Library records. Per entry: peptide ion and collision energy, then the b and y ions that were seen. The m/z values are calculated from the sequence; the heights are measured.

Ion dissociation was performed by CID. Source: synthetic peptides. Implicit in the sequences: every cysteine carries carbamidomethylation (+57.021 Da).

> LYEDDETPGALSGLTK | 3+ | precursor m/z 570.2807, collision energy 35
277.155,9 "b2"
309.695,1 "y6^2+"
345.213,1 "y7^2+"
406.197,2 "b3"
418.266,5 "y4"
422.250,100 "y9^2+"
472.774,9 "y10^2+"
505.298,15 "y5"
521.224,2 "b4"
537.295,3 "y11^2+"
618.382,10 "y6"
636.251,2 "b5"
652.322,4 "y13^2+"
689.419,3 "y7"
716.844,29 "y14^2+"
746.441,7 "y8"
765.294,19 "b6"
798.375,5 "y15^2+"
843.493,16 "y9"
866.341,35 "b7"
1020.416,3 "b9"
1091.453,4 "b10"

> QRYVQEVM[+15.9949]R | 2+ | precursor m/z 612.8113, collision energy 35
285.167,18 "b2"
421.223,64 "y3"
547.299,18 "b4"
548.782,18 "y8^2+"
550.265,9 "y4"
675.357,9 "b5"
678.324,18 "y5"
777.392,9 "y6"
804.400,100 "b6"
903.468,36 "b7"
940.456,36 "y7"
1050.504,36 "b8"

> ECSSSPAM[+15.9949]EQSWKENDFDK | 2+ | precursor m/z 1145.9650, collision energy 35
409.208,50 "y3"
524.235,14 "y4"
551.177,5 "b5"
638.278,27 "y5"
762.808,36 "b13^2+"
767.321,45 "y6"
822.354,45 "y13^2+"
866.302,14 "b8"
870.880,68 "y14^2+"
884.351,9 "b15^2+"
895.416,45 "y7"
914.396,14 "y15^2+"
957.912,14 "y16^2+"
995.344,5 "b9"
1001.428,36 "y17^2+"
1072.912,27 "b18^2+"
1081.495,100 "y8"
1123.403,14 "b10"
1168.527,36 "y9"
1296.585,14 "y10"
1425.628,27 "y11"
1572.663,9 "y12"
1740.753,23 "y14"
1767.695,5 "b15"
1882.722,14 "b16"

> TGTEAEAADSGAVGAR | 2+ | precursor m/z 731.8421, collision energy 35
246.156,4 "y2"
260.124,2 "b3"
303.178,33 "y3"
389.167,7 "b4"
402.246,26 "y4"
460.204,9 "b5"
473.283,12 "y5"
530.305,40 "y6"
589.246,23 "b6"
602.284,3 "y13^2+"
617.337,87 "y7"
652.807,8 "y14^2+"
660.284,29 "b7"
803.401,93 "y9"
846.348,27 "b9"
874.438,100 "y10"
933.380,18 "b10"
990.401,4 "b11"
1003.480,64 "y11"
1061.438,16 "b12"
1074.517,36 "y12"
1160.507,32 "b13"
1203.560,7 "y13"
1217.528,3 "b14"
1288.565,7 "b15"

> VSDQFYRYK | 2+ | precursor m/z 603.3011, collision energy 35
187.108,4 "b2"
302.135,5 "b3"
310.176,10 "y2"
430.193,8 "b4"
448.717,6 "b7^2+"
452.737,58 "y6^2+"
466.277,27 "y3"
510.251,65 "y7^2+"
530.248,3 "b8^2+"
553.767,100 "y8^2+"
577.262,8 "b5"
629.341,50 "y4"
740.325,3 "b6"
776.409,49 "y5"
896.426,17 "b7"
904.468,17 "y6"
1019.495,13 "y7"
1059.489,16 "b8"
1106.526,6 "y8"

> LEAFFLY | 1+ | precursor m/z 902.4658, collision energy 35
295.165,6 "y2"
314.171,6 "b3"
442.234,5 "y3"
461.239,5 "b4"
589.302,4 "y4"
608.308,28 "b5"
660.339,5 "y5"
721.392,100 "b6"
789.382,5 "y6"

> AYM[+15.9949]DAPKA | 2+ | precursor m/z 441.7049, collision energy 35
218.150,6 "y2"
235.108,32 "b2"
315.203,44 "y3"
324.655,27 "y6^2+"
382.143,14 "b3"
386.240,20 "y4"
397.181,17 "b7^2+"
406.186,25 "y7^2+"
497.170,12 "b4"
501.267,48 "y5"
568.207,31 "b5"
648.302,100 "y6"
665.260,6 "b6"
793.355,2 "b7"
811.365,2 "y7"

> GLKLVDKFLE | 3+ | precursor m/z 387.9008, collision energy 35
148.060,18 "y1"
171.113,7 "b2"
256.184,15 "b5^2+"
261.145,4 "y2"
313.697,12 "b6^2+"
326.171,6 "y5^2+"
375.705,17 "y6^2+"
377.745,2 "b7^2+"
412.292,7 "b4"
432.247,1 "y7^2+"
451.279,6 "b8^2+"
496.295,43 "y8^2+"
507.821,100 "b9^2+"
511.360,10 "b5"
536.308,5 "y4"
626.387,4 "b6"
651.335,27 "y5"
754.482,1 "b7"

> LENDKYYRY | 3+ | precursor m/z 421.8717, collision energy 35
243.134,15 "b2"
332.658,10 "y4^2+"
338.182,2 "y2"
382.185,2 "b6^2+"
396.706,7 "y5^2+"
454.219,4 "y6^2+"
472.204,3 "b4"
501.246,11 "y3"
511.241,100 "y7^2+"
541.767,2 "b8^2+"
575.762,59 "y8^2+"
600.299,3 "b5"
664.309,7 "y4"

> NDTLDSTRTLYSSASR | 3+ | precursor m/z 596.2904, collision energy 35
230.077,12 "b2"
262.151,2 "y2"
331.125,5 "b3"
333.188,5 "y3"
335.661,7 "y6^2+"
392.203,1 "y7^2+"
420.220,11 "y4"
442.727,3 "y8^2+"
444.209,5 "b4"
452.212,4 "b8^2+"
502.736,8 "b9^2+"
507.252,29 "y5"
520.778,4 "y9^2+"
559.236,51 "b5"
571.302,19 "y10^2+"
614.818,17 "y11^2+"
640.810,27 "b11^2+"
646.268,2 "b6"
670.315,74 "y6"
672.331,62 "y12^2+"
684.326,8 "b12^2+"
727.842,2 "b13^2+"
728.873,68 "y13^2+"
747.316,1 "b7"
763.360,2 "b14^2+"
779.397,100 "y14^2+"
783.400,4 "y7"
806.876,2 "b15^2+"
836.910,8 "y15^2+"
884.447,4 "y8"
903.417,2 "b8"
1004.464,4 "b9"
1117.548,5 "b10"

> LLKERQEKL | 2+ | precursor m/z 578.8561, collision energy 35
227.175,2 "b2"
242.660,3 "b4^2+"
260.197,5 "y2"
355.270,3 "b3"
449.261,3 "b7^2+"
465.772,33 "y7^2+"
484.313,7 "b4"
513.309,100 "b8^2+"
517.298,3 "y4"
522.314,28 "y8^2+"
640.414,3 "b5"
673.399,7 "y5"
768.473,4 "b6"
802.442,13 "y6"
897.515,13 "b7"
930.537,13 "y7"

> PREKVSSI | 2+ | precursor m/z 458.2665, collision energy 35
132.102,3 "y1"
219.134,79 "y2"
254.161,16 "b2"
256.153,3 "b4^2+"
306.166,21 "y3"
349.203,38 "b6^2+"
383.204,36 "b3"
392.719,100 "b7^2+"
405.234,7 "y4"
409.740,10 "y7^2+"
511.299,31 "b4"
533.329,3 "y5"
610.367,72 "b5"
662.372,10 "y6"
697.399,29 "b6"
784.431,9 "b7"

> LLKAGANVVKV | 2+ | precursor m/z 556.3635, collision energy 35
227.175,5 "b2"
242.168,5 "b5^2+"
246.181,11 "y2"
315.203,3 "y6^2+"
334.708,10 "b7^2+"
343.713,2 "y7^2+"
345.250,10 "y3"
355.270,10 "b3"
379.232,2 "y8^2+"
384.242,10 "b8^2+"
426.307,18 "b4"
433.777,10 "b9^2+"
443.279,68 "y9^2+"
444.318,5 "y4"
483.329,61 "b5"
497.824,100 "b10^2+"
499.821,21 "y10^2+"
629.398,6 "y6"
668.409,18 "b7"
686.420,26 "y7"
757.457,45 "y8"
767.477,21 "b8"
866.546,47 "b9"
885.552,13 "y9"
994.641,5 "b10"